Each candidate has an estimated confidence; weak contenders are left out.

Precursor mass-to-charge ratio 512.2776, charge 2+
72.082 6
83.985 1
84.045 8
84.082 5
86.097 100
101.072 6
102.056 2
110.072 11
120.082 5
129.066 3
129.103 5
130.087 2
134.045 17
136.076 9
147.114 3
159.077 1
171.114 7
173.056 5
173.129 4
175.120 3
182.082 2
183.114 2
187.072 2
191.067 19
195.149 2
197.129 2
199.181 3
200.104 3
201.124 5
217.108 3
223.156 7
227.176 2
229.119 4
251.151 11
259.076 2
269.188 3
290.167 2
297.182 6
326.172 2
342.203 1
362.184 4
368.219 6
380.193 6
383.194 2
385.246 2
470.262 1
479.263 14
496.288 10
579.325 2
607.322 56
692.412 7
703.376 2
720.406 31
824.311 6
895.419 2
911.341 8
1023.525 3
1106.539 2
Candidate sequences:
1. HIEVQLLGD | almost certain, 99%
Chemical formula: C45H74N12O15; Share of listed intensity explained: 75%; Cleavages seen: 7 of 8; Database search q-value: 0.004; From protein: Pyruvate carboxylase (SMACR_05967, A0A8S8ZUM7); Protein positions: 231-239; Species: Sordaria macrospora; Precursor neutral mass: 1022.541 Da; Termini: one end was not made by the enzyme; Order not shown by the fragments: H1-I2
Ions assigned: imm(L/I) 86.097 | b5 607.322 | b6 720.406 | y2 191.067 | y1 134.045 | b4 479.263 | imm(H) 110.072 | b2 251.151 | imm(E-H2O) 84.045 | a6 692.412 | internal LG 171.114 | a2 223.156 | imm(V) 72.082 | imm(Q) 101.072 | b3 380.193 | y2-H2O 173.056 | internal EV-CO 201.124 | b3-H2O 362.184 | internal EV 229.119 | internal LL-CO 199.181 | imm(E) 102.056 | internal LL 227.176 | a5 579.325 | b6-NH3 703.376 | internal IEV 342.203 | internal IEVQ 470.262

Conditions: The analysed material came from Sordaria macrospora. The study establishes TurboID-based proximity labeling (BioID) in the filamentous fungus Sordaria macrospora, using the STRIPAK complex interactor SCI1 as bait. Four biological replicates of a deletion strain complemented with SCI1-TurboID and four of a control strain expressing free TurboID were biotin-boosted, and biotinylated proteins were affinity-enriched and quantified label-free. Recorded for this sample: material: mycelium; medium: Sordaria Westergaard's medium with 50 nM biotin and 40 mg/L arginine; time: 4 days growth; treatment: biotin boost 10 µM, 30 min; extract: biotin affinity purification (Strep-Tactin). Proteins were subjected to digestion with trypsin. Acquired on Q Exactive HF. The software merged each recognised isotope cluster into one peak at charge 1.